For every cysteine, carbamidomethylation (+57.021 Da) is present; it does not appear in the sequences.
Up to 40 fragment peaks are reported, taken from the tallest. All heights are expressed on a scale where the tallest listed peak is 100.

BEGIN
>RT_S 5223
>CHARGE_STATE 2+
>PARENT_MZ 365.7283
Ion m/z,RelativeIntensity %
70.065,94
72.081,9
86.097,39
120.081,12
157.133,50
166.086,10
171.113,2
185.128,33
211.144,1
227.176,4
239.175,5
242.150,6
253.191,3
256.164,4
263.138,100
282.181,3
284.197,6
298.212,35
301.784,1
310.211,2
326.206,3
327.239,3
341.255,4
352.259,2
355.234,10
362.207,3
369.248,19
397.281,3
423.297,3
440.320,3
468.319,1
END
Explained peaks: 166.086 = y1, 263.138 = y2, 362.207 = y3, 185.128 = b2, 298.212 = b3, 369.248 = b4, 468.319 = b5, 157.133 = a2, 341.255 = a4, 440.320 = a5, 171.113 = int. AV, 227.176 = int. LL, 284.197 = int. LAV, 397.281 = int. LLAV, 70.065 = imm(P), 72.081 = imm(V), 86.097 = imm(L/I), 120.081 = imm(F)
ID: ALLAVPF
Match probability: 95%
Modifications: none; Elemental formula: C37H59N7O8; Bonds covered: 5 of 6; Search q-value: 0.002; Source protein: IMP-specific 5'-nucleotidase 1 (SMACR_05391, A0A8S8ZNF0); Protein positions: 25-31; Taxon: Sordaria macrospora; Measured neutral mass: 729.442 Da; Peptide ends: one end was not made by the enzyme

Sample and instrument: The sample was prepared from Sordaria macrospora. Conditions of this sample: strain: R19027 (wild type); genotype: wild type; genome: PRJNA391581; material: mycelium; time: 7 days; medium: BMM liquid medium; method: trypsin digestion, pH 8. Proteolysis: trypsin.